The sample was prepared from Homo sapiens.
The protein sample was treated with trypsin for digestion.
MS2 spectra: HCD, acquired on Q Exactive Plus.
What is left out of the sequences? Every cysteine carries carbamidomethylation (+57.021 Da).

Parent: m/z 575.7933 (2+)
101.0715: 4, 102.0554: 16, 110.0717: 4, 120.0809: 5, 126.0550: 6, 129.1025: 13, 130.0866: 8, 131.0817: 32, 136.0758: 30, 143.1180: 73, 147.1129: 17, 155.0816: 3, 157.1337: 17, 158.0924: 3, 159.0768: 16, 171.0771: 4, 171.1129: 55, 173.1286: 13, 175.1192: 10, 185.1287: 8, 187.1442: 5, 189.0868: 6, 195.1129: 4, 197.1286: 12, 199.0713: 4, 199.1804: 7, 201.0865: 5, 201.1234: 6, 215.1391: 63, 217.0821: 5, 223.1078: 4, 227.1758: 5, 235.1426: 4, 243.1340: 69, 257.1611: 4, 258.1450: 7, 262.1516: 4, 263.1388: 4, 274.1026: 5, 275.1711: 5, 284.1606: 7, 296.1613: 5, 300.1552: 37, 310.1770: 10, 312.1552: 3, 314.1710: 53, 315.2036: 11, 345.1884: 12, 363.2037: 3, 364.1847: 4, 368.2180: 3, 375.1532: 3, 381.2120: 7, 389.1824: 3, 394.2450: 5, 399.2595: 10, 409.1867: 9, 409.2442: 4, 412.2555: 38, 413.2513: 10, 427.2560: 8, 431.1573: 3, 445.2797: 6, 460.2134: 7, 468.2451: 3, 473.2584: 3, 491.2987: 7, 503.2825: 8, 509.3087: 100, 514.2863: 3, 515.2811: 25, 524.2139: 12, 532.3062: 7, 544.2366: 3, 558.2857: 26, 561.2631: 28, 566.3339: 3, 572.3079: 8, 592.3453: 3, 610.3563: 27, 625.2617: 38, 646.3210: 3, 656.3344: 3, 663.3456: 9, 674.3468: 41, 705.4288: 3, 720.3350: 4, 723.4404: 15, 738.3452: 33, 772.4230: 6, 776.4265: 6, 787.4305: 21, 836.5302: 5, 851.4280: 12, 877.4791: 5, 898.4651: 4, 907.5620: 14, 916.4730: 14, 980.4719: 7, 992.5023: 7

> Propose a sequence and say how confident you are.
GIEILTDM[+15.9949]SR
Estimated probability: 99%

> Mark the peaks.
143.1180,a2
171.1129,b2
674.3468,y6-CH4SO
625.2617,y5
300.1552,b3
738.3452,y6
561.2631,y5-CH4SO
787.4305,y7-CH4SO
102.0554,immonium E
916.4730,y8-CH4SO
524.2139,y4
345.1884,y3-CH4SO
851.4280,y7
175.1192,y1
409.1867,y3
980.4719,y8
460.2134,y4-CH4SO
262.1516,y2
720.3350,y6-H2O
158.0924,y1-NH3

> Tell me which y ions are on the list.
y1, y2, y3, y4, y5, y6, y7 and y8.